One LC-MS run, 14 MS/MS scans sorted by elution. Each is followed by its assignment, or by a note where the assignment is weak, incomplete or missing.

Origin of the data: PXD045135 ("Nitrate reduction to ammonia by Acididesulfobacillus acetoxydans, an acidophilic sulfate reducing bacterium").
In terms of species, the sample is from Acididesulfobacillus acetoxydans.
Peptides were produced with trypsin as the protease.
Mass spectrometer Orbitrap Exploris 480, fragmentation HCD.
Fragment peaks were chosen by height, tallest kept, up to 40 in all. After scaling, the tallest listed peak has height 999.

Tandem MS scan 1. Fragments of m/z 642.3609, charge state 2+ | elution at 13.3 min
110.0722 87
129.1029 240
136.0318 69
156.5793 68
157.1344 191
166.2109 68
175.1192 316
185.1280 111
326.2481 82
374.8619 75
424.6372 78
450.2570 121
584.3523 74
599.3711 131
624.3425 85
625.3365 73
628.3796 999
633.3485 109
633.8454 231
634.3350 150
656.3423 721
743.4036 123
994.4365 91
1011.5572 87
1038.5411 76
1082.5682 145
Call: ALAERDPLTAAR [very strong]
Elemental formula: C54H94N18O18 | Bonds covered: 5 of 11
Peak annotations:
157.1344	a2
175.1192	y1
185.1280	b2
450.2570	y8++
628.3796	y6
633.3485	p-H2O++
633.8454	p-NH3++
656.3423	b6
743.4036	y7
1082.5682	y10-NH3

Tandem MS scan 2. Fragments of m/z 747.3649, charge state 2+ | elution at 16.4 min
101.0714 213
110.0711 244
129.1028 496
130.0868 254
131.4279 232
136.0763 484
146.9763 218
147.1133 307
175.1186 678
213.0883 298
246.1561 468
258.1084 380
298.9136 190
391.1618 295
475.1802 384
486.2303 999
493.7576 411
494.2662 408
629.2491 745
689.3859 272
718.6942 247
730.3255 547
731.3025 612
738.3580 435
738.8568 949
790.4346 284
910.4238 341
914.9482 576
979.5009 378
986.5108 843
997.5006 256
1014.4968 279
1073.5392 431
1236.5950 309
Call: QEYSPAEQDISVK [strong]
Elemental formula: C64H100N16O25 | Bonds covered: 5 of 12
Peak annotations:
101.0714	a1
129.1028	y1-H2O
130.0868	y1-NH3
136.0763	Y immonium
147.1133	y1
258.1084	b2
493.7576	y9++
689.3859	y6
738.3580	p-H2O++
738.8568	p-NH3++
986.5108	y9
1073.5392	y10
1236.5950	y11

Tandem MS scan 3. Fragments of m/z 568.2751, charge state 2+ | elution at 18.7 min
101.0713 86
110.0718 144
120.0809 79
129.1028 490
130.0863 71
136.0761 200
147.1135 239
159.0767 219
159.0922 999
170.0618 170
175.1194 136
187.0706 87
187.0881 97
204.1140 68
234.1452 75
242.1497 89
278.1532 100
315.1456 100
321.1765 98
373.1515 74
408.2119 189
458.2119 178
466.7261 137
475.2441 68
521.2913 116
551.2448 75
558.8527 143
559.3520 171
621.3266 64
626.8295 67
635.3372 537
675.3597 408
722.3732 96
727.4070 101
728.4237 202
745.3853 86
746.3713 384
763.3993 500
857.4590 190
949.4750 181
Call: DAWQNLSSSK [very strong]
Elemental formula: C48H74N14O18 | Bonds covered: 8 of 9
Peak annotations:
101.0713	Q immonium
129.1028	y1-H2O
130.0863	y1-NH3
147.1135	y1
159.0767	a2
159.0922	W immonium
187.0706	b2
234.1452	y2
315.1456	int WQ
321.1765	y3
373.1515	b3
408.2119	y4
466.7261	y8-NH3++
475.2441	y8++
521.2913	y5
635.3372	y6
745.3853	y7-H2O
746.3713	y7-NH3
763.3993	y7
949.4750	y8

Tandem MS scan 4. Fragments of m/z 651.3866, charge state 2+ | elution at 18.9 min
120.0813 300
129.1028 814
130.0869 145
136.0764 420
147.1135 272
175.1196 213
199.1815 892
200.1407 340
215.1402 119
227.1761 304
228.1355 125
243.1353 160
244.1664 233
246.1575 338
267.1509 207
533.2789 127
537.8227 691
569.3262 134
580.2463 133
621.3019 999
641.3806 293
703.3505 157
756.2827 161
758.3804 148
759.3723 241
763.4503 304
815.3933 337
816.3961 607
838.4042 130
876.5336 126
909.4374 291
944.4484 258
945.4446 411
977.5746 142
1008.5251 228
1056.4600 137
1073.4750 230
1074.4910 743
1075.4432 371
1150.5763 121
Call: NLPTIYTPVKR [very strong]
Elemental formula: C60H100N16O16 | Bonds covered: 5 of 10
Peak annotations:
136.0764	Y immonium
175.1196	y1
200.1407	a2
228.1355	b2
537.8227	y9++
763.4503	y6
876.5336	y7
977.5746	y8
Further peaks fit a co-eluting peptide: M(+15.99)NKAELVAAVAEKTDMSK (3+, m/z 651.33): y1 147.1135, b6 703.3505, y7 838.4042, y8 909.4374, y11 1150.5763

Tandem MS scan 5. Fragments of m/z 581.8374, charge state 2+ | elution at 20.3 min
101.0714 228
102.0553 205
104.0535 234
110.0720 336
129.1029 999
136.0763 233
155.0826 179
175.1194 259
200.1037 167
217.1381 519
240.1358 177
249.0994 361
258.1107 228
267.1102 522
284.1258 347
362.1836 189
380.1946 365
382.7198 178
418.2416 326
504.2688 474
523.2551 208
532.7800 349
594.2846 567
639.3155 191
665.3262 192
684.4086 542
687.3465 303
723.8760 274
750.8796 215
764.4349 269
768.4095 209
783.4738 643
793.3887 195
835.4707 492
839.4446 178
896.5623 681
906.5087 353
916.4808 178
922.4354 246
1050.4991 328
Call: EHLVAELVPR [strong]
Elemental formula: C52H87N15O15 | Bonds covered: 4 of 9
Peak annotations:
102.0553	a1
110.0720	H immonium
175.1194	y1
249.0994	b2-H2O
267.1102	b2
362.1836	b3-H2O
380.1946	b3
684.4086	y6
783.4738	y7
896.5623	y8

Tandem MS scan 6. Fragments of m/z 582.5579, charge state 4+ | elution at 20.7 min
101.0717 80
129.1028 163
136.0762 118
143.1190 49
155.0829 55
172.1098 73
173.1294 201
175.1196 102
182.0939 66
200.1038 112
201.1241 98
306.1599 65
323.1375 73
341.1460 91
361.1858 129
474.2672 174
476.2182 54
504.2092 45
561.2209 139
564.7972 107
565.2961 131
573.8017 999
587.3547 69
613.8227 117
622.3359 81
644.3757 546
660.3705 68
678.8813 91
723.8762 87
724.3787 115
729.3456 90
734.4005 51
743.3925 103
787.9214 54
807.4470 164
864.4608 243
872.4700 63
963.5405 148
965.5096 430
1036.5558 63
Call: VTTDPASGIEIQNIQGHSFKGK [weak]
Peak annotations:
101.0717	Q immonium
129.1028	y1-H2O
173.1294	a2
201.1241	b2
613.8227	y11-NH3++
622.3359	y11++
678.8813	y12++
729.3456	b8
734.4005	y13-H2O++
743.3925	y13++

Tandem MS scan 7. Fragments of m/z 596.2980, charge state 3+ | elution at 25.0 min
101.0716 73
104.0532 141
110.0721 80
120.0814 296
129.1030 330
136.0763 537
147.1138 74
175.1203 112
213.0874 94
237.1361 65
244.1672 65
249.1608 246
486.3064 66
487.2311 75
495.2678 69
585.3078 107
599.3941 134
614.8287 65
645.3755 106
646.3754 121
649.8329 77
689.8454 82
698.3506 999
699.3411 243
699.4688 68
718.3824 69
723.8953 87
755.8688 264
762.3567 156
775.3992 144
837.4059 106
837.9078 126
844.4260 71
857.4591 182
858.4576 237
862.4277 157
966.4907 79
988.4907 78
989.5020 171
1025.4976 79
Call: LYDPEYFSVREVNR [strong]
Elemental formula: C81H119N21O25 | Bonds covered: 6 of 13
Peak annotations:
120.0814	F immonium
136.0763	Y immonium
175.1203	y1
213.0874	int DP
249.1608	a2
495.2678	y8-NH3++
585.3078	y9++
649.8329	y10++
689.8454	y11-NH3++
698.3506	y11++
755.8688	y12++
837.4059	y13++
837.9078	y13++ 13C
989.5020	y8-NH3
Further peaks fit a co-eluting peptide: IREVFPDMVVLKNPK (3+, m/z 595.68): y1 147.1138, y2 244.1672, y4 486.3064, y5 599.3941, b5 645.3755, b7 857.4591, b8 988.4907

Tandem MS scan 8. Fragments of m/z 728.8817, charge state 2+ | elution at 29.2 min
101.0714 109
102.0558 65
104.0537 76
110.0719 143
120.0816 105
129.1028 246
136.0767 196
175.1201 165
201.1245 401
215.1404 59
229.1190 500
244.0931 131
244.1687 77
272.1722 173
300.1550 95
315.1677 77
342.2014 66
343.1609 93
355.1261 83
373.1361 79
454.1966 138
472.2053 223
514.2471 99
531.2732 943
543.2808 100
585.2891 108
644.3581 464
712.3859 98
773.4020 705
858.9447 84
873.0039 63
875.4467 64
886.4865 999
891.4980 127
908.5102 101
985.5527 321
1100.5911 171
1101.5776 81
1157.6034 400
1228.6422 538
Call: VEAGDVLEIPAGMR [very strong]
Elemental formula: C62H105N17O21S | Bonds covered: 9 of 13
Peak annotations:
102.0558	E immonium
104.0537	M immonium
175.1201	y1
201.1245	a2
229.1190	b2
244.0931	int AGD
300.1550	b3
342.2014	int VLE
343.1609	int AGDV
373.1361	int EAGD
454.1966	b5-H2O
472.2053	b5
514.2471	y5-NH3
531.2732	y5
644.3581	y6
773.4020	y7
886.4865	y8
985.5527	y9
1100.5911	y10
1157.6034	y11
1228.6422	y12

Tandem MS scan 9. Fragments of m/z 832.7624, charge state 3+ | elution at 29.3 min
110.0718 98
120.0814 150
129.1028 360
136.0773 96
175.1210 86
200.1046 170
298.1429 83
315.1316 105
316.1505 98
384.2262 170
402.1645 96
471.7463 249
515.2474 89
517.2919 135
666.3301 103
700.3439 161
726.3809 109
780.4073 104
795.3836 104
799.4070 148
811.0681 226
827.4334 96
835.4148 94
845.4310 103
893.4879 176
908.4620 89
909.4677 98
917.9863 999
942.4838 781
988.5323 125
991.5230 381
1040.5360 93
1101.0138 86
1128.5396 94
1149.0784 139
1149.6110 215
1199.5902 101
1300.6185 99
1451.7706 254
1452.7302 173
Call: AQDSLFPGTKPQGNIPAAADWVGR [strong]
Elemental formula: C111H170N32O34 | Bonds covered: 10 of 23
Peak annotations:
120.0814	F immonium
175.1210	y1
200.1046	b2
298.1429	int DSL-H2O
315.1316	b3
316.1505	int DSL
384.2262	int PGTK
402.1645	b4
471.7463	y9++
515.2474	b5
517.2919	y4
726.3809	y14++
845.4310	y8
909.4677	y18-NH3++
917.9863	y18++
942.4838	y9
991.5230	y19++
Further peaks fit a co-eluting peptide: KGIKFQNGDPLTADDVVYTFNR (3+, m/z 833.43): y5 700.3439, b9 988.5323, y9 1128.5396, y11 1300.6185

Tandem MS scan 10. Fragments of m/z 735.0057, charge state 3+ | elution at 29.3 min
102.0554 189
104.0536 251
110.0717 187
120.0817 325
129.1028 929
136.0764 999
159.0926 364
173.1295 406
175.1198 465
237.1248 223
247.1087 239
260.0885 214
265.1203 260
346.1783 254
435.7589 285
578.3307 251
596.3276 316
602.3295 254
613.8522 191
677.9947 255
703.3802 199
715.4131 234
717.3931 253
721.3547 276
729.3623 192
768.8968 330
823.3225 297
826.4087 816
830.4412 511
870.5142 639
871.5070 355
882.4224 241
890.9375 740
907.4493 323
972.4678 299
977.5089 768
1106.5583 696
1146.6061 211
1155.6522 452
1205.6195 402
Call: GDSYEDMVDKSVWQTMRR [strong]
Elemental formula: C92H143N27O32S2 | Bonds covered: 7 of 17
Peak annotations:
102.0554	E immonium
104.0536	M immonium
136.0764	Y immonium
159.0926	W immonium
175.1198	y1
260.0885	b3
596.3276	y9++
703.3802	y11++
768.8968	y12++
826.4087	y13++
882.4224	y14-NH3++
890.9375	y14++
972.4678	y15++
Further peaks fit a co-eluting peptide: YTVEFDLTQPTR (2+, m/z 735.37): b2 265.1203, y5 602.3295, y6 715.4131, y7 830.4412, y8 977.5089, y9 1106.5583, y10 1205.6195

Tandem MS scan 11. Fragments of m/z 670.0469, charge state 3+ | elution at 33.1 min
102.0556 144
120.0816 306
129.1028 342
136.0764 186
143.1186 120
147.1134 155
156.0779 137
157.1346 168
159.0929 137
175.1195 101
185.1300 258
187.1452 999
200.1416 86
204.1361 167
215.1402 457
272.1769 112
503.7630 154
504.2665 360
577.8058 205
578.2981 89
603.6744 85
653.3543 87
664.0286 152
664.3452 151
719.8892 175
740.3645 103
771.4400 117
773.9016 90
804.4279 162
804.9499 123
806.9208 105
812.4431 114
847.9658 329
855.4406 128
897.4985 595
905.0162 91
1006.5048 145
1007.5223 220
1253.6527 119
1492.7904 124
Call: TIVSGIALYYRPEELVGK [strong]
Elemental formula: C93H150N22O27 | Bonds covered: 6 of 17
Peak annotations:
102.0556	E immonium
129.1028	y1-H2O
136.0764	Y immonium
147.1134	y1
157.1346	int IA-CO
185.1300	int IA
187.1452	a2
204.1361	y2
215.1402	b2
771.4400	y7
847.9658	y15++
897.4985	y16++
1253.6527	y10

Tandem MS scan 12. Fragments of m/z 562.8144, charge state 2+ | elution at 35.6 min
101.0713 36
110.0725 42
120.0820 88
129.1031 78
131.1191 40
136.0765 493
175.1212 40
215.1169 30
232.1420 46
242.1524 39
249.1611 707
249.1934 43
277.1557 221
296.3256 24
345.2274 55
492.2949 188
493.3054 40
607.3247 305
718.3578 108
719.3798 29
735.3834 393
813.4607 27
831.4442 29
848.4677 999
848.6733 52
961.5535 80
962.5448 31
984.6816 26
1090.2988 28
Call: YILQDFLGR [very strong]
Elemental formula: C53H81N13O14 | Bonds covered: 8 of 8
Peak annotations:
101.0713	Q immonium
120.0820	F immonium
136.0765	Y immonium
175.1212	y1
215.1169	y2-NH3
232.1420	y2
242.1524	int LQ
249.1611	a2
277.1557	b2
345.2274	y3
492.2949	y4
607.3247	y5
718.3578	y6-NH3
735.3834	y6
831.4442	y7-NH3
848.4677	y7
961.5535	y8

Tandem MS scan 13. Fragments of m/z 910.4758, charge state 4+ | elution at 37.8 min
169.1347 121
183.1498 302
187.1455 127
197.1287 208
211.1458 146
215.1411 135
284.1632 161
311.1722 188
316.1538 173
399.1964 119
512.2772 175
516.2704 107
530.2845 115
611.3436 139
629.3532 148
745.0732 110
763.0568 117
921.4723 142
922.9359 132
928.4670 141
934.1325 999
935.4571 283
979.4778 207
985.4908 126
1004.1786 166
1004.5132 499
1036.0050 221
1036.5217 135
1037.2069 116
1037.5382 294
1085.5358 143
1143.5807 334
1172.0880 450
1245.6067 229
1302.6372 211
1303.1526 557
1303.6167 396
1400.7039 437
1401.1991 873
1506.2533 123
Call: LTSVEVPIPVNFGPAFEGETIRKGDTYVEFGGGR [strong]
Elemental formula: C165H252N42O51 | Bonds covered: 10 of 33
Peak annotations:
183.1498	int PI-CO
187.1455	a2
197.1287	b2-H2O
211.1458	int PI
215.1411	b2
284.1632	b3-H2O
311.1722	int PVN
316.1538	int SVE
512.2772	b5-H2O
530.2845	b5
611.3436	b6-H2O
629.3532	b6
921.4723	y17++
934.1325	y26+++
985.4908	y9
1004.1786	y28+++
1004.5132	y28+++ 13C
1037.2069	y29+++
1037.5382	y29+++ 13C
1143.5807	y21++
1172.0880	y22++
1245.6067	y23++
1302.6372	y24++
1400.7039	y26++
1401.1991	y26++ 13C

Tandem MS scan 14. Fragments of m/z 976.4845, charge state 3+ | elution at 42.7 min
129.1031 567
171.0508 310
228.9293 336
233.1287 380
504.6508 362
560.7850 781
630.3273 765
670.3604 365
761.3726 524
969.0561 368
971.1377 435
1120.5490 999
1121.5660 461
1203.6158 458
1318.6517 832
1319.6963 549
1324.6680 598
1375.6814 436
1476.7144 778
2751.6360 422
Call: NATAQAITSYVTMVTGPTPVYMPDGSVR [strong]
Elemental formula: C127H203N33O42S2 | Bonds covered: 8 of 27
Peak annotations:
560.7850	y10++
630.3273	y6
670.3604	b7
761.3726	y7
1120.5490	b11
1203.6158	b12-H2O
1318.6517	y12
1375.6814	y13
1476.7144	y14